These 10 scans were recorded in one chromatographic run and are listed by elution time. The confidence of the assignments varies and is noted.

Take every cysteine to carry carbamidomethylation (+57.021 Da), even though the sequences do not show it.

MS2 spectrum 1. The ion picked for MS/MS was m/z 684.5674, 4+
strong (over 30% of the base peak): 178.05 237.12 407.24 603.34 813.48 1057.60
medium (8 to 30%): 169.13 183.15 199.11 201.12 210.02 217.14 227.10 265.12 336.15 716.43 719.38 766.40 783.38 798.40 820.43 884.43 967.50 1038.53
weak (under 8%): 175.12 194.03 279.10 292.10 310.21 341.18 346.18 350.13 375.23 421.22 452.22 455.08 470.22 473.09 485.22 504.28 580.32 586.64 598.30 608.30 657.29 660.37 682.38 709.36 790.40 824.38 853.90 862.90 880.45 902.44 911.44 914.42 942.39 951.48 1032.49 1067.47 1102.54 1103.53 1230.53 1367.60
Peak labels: 169.13 = b3-H2O(2+) | 175.12 = y1 | 237.12 = y5(3+) | 346.18 = y5-H2O(2+) | 452.22 = y3 | 580.32 = y4 | 709.36 = y5 | 824.38 = y6 | 942.39 = y14(2+) | 1067.47 = y8 | 1230.53 = y9 | 1367.60 = y10
Sequence: KLIYDAFCENLHYNEDEKNYR with an M+1 precursor (85%); alternatively anything else (15%)
Molecular formula: C121H176N32O39S
Share of listed intensity explained: 14%

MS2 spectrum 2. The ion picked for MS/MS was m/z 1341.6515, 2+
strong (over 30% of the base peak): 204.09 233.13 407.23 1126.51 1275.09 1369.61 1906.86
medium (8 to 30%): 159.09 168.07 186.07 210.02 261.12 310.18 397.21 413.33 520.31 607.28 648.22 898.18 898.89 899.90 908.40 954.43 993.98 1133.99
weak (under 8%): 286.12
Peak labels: 310.18 = y2 | 407.23 = y3 | 520.31 = y4 | 607.28 = b5 | 908.40 = b15-NH3(2+) | 1126.51 = b9 | 1369.61 = b11
Sequence: TGRYELYQDQDNFTTVVMLPYK with an M+1 precursor (90%)
Molecular formula: C121H181N29O38S
Share of listed intensity explained: 38%

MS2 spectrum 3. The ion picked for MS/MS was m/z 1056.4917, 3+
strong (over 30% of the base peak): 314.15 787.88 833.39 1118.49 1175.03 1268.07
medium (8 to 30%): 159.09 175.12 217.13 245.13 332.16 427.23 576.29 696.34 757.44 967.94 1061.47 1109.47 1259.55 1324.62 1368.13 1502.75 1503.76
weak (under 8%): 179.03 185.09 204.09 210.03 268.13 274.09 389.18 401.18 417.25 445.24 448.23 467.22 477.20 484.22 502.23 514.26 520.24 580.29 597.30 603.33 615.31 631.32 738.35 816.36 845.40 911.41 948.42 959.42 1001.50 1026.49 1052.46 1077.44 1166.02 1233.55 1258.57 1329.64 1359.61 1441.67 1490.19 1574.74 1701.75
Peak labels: 159.09 = immonium W | 175.12 = y1 | 185.09 = internal SP | 217.13 = internal PF-CO | 245.13 = internal PF | 268.13 = b3-H2O | 314.15 = internal SPF-H2O | 332.16 = internal SPF | 401.18 = internal RED | 445.24 = internal PFSI | 448.23 = y3 | 502.23 = b5-H2O | 520.24 = b5 | 576.29 = y4 | 615.31 = b6-H2O | 631.32 = internal PFSIW | 738.35 = y11(2+) | 787.88 = y12(2+) | 816.36 = y6-NH3 | 833.39 = y6 | 845.40 = y13(2+) | 948.42 = y7 | 959.42 = y15-NH3(2+) | 967.94 = y15(2+) | 1052.46 = y17-NH3(2+) | 1077.44 = y8 | 1109.47 = y18-H2O(2+) | 1118.49 = y18(2+) | 1166.02 = y19-H2O(2+) | 1175.03 = y19(2+) | 1233.55 = y9 | 1259.55 = y20-NH3(2+) | 1268.07 = y20(2+) | 1324.62 = y21(2+) | 1359.61 = y22-NH3(2+) | 1368.13 = y22(2+) | 1441.67 = y23(2+) | 1490.19 = y24(2+) | 1574.74 = y12
Sequence: TSPFSIWIN(deam)GENMDVLEREDQEQSWR (30%); alternatively TSPFSIWINGEN(deam)MDVLEREDQEQSWR (5%); alternatively anything else (65%)
These differ only in where the modification sits.

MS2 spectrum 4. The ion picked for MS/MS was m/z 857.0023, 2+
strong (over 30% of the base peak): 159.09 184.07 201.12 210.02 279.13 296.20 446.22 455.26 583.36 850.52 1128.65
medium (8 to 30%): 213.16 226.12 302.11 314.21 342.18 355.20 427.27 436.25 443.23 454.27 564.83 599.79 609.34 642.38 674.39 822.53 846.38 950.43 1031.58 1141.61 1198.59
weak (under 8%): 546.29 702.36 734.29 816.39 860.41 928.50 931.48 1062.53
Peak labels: 201.12 = b2 | 279.13 = y2 | 296.20 = b3-H2O | 314.21 = b3 | 342.18 = internal PPF | 443.23 = internal TPPF | 455.26 = internal PPFI | 546.29 = y5 | 564.83 = y10(2+) | 583.36 = internal PPFIK | 674.39 = y6 | 1031.58 = y9 | 1128.65 = y10
Sequence: LSLVATPPFIKPGLPY (90%)
Molecular formula: C85H133N17O20
Precursor mass error: -0.7 ppm
Share of listed intensity explained: 48%
Cleavage: one end was not made by the enzyme

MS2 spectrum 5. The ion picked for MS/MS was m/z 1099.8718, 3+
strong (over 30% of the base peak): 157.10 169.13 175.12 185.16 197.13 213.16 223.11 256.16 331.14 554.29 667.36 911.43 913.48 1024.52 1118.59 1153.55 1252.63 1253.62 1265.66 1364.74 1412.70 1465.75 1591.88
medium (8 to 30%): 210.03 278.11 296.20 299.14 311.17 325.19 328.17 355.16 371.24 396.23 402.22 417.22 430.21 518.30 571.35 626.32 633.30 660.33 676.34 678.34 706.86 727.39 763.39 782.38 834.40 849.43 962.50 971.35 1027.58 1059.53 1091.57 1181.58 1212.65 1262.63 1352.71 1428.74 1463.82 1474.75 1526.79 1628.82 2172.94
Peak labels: 157.10 = b2 | 175.12 = y1 | 325.19 = b4 | 396.23 = b5 | 626.32 = y11(2+) | 1153.55 = b11
Sequence: GVPAASYGRMYSGTGSLSGTGSLSQPASRYSSR with an M+2 precursor (60%); alternatively anything else (40%)

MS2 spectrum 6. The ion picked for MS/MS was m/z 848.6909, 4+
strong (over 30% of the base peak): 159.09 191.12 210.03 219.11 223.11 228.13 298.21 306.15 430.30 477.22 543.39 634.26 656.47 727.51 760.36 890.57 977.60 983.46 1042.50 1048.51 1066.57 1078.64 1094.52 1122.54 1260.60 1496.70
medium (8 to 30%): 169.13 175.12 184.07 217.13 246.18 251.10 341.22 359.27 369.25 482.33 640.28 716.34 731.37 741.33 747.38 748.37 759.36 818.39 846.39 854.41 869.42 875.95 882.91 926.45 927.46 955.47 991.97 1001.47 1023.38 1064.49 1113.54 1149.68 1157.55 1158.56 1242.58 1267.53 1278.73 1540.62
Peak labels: 159.09 = immonium W | 191.12 = a2 | 219.11 = b2 | 223.11 = internal SY-CO | 246.18 = y2 | 251.10 = internal SY | 298.21 = internal ALL | 306.15 = b3 | 359.27 = y3 | 369.25 = internal ALLA | 430.30 = y4 | 477.22 = internal PGGHQ | 543.39 = y5 | 640.28 = internal PGGHQY | 656.47 = y6 | 727.51 = y7 | 759.36 = internal PQLD(-h2o)HW | 890.57 = y8 | 977.60 = y9 | 991.97 = b18-H2O(2+) | 1048.51 = b19-H2O(2+) | 1064.49 = b9 | 1066.57 = y20(2+) | 1078.64 = y10 | 1149.68 = y11 | 1157.55 = b21(2+) | 1242.58 = b11-H2O | 1260.60 = b11 | 1278.73 = y12
Sequence: FASPQLD(-h2o)HWPVPGGHQYTLEATSYALLALVK (75%); alternatively anything else (25%)

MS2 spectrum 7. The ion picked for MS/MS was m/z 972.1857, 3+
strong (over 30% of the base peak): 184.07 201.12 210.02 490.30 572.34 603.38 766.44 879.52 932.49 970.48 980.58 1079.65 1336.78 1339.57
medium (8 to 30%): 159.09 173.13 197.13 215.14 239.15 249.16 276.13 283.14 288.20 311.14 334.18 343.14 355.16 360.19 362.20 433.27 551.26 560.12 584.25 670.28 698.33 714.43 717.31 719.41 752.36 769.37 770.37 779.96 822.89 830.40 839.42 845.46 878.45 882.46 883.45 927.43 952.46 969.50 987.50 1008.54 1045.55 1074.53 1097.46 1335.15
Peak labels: 173.13 = internal LS-CO | 197.13 = internal TL-H2O | 201.12 = internal LS | 215.14 = internal TL | 239.15 = b2-H2O | 334.18 = internal YLG | 343.14 = internal PMN | 355.16 = b3-NH3 | 433.27 = y4 | 490.30 = y5 | 603.38 = y6 | 766.44 = y7 | 769.37 = b7-H2O | 770.37 = b7-NH3 | 879.52 = y8 | 882.46 = b8-H2O | 883.45 = b8-NH3 | 969.50 = b9-H2O | 970.48 = b9-NH3 | 980.58 = y9 | 987.50 = b9 | 1079.65 = y10 | 1336.78 = y13
Sequence: QKDSNTLLSPMNTFGSLVTLYLGASKK with an M+1 precursor (85%); alternatively anything else (15%)
Molecular formula: C129H213N33O41S
Share of listed intensity explained: 53%

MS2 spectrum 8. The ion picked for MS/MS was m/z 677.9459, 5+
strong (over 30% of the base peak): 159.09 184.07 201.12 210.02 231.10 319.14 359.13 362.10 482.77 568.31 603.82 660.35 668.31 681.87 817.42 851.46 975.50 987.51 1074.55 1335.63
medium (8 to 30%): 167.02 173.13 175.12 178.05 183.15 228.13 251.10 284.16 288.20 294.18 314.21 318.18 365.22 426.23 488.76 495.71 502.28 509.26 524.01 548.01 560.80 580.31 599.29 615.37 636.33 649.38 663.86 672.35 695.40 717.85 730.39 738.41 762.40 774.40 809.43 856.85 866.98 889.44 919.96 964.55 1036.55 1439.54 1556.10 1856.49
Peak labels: 173.13 = internal LS-CO | 201.12 = internal LS | 228.13 = internal AVG | 294.18 = y2 | 362.10 = internal MDD | 365.22 = y3 | 426.23 = b9(2+) | 482.77 = b10(2+) | 502.28 = y4 | 568.31 = b12(2+) | 603.82 = b13(2+) | 615.37 = y5 | 636.33 = y13-CH4SO(2+) | 668.31 = y13(2+) | 681.87 = b15(2+) | 717.85 = y14(2+) | 730.39 = y6 | 738.41 = b16(2+) | 762.40 = b8-H2O | 774.40 = y15(2+) | 817.42 = y7 | 851.46 = b9 | 889.44 = y17(2+) | 964.55 = b10 | 975.50 = b20(2+) | 987.51 = y9 | 1074.55 = y10 | 1335.63 = y13
Sequence: KHGGVIMGAIGNAVGLMDDLVGGM(ox)SGLSDLHAFK with an M+2 precursor (99%)
Molecular formula: C146H239N41O45S3
Share of listed intensity explained: 49%

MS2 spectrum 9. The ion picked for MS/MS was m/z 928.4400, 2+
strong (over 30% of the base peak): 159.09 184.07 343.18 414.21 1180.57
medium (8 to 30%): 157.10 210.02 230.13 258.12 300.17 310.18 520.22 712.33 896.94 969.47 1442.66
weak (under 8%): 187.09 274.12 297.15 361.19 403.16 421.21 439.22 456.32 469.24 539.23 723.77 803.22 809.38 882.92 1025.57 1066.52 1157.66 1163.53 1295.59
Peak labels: 157.10 = b1 | 159.09 = immonium W | 230.13 = internal WA-CO | 258.12 = internal WA | 274.12 = internal LC | 310.18 = y2 | 343.18 = b2 | 403.16 = internal CLE | 414.21 = b3 | 421.21 = y3-H2O | 439.22 = y3 | 469.24 = internal PNSGL | 520.22 = internal WAFD | 712.33 = y5 | 969.47 = y8 | 1163.53 = y10-NH3 | 1180.57 = y10 | 1295.59 = y11 | 1442.66 = y12
Sequence: (carb)-IWAFDPNSGLCLEYK (90%)
Molecular formula: C85H122N20O25S
Precursor mass error: +2.4 ppm
Share of listed intensity explained: 73%

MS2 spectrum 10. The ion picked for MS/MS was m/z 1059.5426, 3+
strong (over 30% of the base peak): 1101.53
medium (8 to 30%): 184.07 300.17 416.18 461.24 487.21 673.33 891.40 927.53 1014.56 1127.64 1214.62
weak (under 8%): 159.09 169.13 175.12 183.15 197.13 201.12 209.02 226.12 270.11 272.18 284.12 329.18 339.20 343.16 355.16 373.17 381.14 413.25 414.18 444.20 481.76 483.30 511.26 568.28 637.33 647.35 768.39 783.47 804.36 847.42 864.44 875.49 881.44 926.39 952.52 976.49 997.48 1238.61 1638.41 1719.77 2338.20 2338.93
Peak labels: 175.12 = y1 | 201.12 = internal LS | 226.12 = b2-H2O | 284.12 = internal DAP | 339.20 = internal PIQ | 343.16 = internal VGDA | 355.16 = internal DAPA | 416.18 = b4 | 461.24 = y4 | 487.21 = b5 | 673.33 = y6 | 768.39 = b8 | 804.36 = y7 | 891.40 = y8 | 1101.53 = y10 | 1214.62 = y11
Sequence: (carb)-TVGDAPALLSSEPEPIQTLIPLSMPDANTR (35%); alternatively anything else (65%)

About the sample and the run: Derived from Salmo salar. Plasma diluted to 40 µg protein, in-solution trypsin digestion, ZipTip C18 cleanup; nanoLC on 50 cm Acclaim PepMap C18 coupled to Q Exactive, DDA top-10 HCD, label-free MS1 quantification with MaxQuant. Conditions of this sample: material: blood plasma. The proteins underwent trypsin digestion. Instrument: Q Exactive.